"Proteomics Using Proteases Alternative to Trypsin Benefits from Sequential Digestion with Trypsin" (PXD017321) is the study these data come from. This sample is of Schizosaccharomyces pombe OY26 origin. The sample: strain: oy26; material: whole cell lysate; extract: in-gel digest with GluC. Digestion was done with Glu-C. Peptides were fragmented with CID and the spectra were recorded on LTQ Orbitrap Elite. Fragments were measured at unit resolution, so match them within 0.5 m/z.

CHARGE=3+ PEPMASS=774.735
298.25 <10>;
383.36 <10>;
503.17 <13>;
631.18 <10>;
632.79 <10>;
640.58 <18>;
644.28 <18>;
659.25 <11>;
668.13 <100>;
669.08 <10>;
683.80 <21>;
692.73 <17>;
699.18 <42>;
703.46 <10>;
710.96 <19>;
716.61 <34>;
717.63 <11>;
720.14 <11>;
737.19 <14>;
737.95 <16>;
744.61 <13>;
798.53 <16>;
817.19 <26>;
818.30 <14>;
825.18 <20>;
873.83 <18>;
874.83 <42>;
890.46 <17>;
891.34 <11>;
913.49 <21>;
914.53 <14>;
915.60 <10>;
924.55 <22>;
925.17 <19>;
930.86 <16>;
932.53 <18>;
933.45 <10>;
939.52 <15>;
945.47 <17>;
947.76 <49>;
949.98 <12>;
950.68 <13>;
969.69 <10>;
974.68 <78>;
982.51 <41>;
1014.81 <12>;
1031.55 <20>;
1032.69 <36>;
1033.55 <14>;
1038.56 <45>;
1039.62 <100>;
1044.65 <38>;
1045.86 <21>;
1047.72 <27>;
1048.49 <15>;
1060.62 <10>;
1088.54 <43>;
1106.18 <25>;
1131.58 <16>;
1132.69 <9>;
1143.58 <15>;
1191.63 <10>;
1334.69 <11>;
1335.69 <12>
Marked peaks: 945.47 = y8; 1060.62 = y9 +D; 1191.63 = y10 +M; 817.19 = y14 2+; 890.46 = y15 2+ +F; 947.76 = y16 2+ +N; 1047.72 = y18 2+ +SL; 699.18 = y18 3+; 1032.69 = b9; 1131.58 = b10 +V; 874.83 = b15 2+; 932.53 = b16 2+ +D; 1038.56 = b18 2+ +VL; 1088.54 = b19 2+ +V; 737.95 = b13-H2O 2+; 1033.55 = b9 isotope; 1132.69 = b10 isotope
Likeliest peptide: LDSLNFDKVVMDDKKDVLVE
Probability correct: 99%
Modifications: none | Molecular formula: C102H168N24O35S | Protein's organism: Schizosaccharomyces pombe | Neutral mass: 2321.183 Da | Residues whose order the peaks leave open: L1-D2, S3-L4, D7-V9, D13-K15, V17-L18